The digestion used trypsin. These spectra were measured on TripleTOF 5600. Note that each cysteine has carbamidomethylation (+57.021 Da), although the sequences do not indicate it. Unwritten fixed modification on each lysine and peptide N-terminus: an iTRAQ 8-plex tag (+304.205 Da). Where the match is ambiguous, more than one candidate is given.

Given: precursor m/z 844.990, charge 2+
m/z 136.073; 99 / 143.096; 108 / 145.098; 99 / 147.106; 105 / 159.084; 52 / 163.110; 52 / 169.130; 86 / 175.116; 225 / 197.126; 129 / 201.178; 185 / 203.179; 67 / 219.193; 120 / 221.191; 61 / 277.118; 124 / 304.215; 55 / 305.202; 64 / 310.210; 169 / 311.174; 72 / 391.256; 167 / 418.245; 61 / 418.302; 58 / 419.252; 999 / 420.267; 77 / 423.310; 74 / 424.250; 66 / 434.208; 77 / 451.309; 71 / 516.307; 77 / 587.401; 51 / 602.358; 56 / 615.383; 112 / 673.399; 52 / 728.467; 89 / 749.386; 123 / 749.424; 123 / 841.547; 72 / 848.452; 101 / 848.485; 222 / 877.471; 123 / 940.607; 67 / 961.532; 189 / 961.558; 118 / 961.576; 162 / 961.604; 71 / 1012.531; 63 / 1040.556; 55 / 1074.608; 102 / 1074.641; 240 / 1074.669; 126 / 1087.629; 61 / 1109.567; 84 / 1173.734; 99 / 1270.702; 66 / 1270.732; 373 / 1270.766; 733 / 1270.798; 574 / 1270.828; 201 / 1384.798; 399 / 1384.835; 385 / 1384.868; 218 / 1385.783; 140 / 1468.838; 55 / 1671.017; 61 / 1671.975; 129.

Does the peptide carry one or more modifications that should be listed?
No, none.

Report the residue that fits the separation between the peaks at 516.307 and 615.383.
gap=99.076; residue=valine (V); residue mass=99.068

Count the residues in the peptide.
It contains 13 residues.

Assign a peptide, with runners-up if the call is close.
#1 NPVIIVGAGIFER (confidence 99%)

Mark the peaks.
419.252 -> b1, 1270.766 -> y12, 1074.641 -> y10, 175.116 -> y1, 310.210 -> PVI internal, 391.256 -> a1, 749.386 -> y7, 961.558 -> y9, 615.383 -> b3, 848.452 -> y8, 728.467 -> b4, 434.208 -> y3-NH3, 516.307 -> b2, 841.547 -> b5, 940.607 -> b6

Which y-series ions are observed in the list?
y1, y7, y8, y9, y10 and y12.

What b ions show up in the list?
b1, b2, b3, b4, b5 and b6.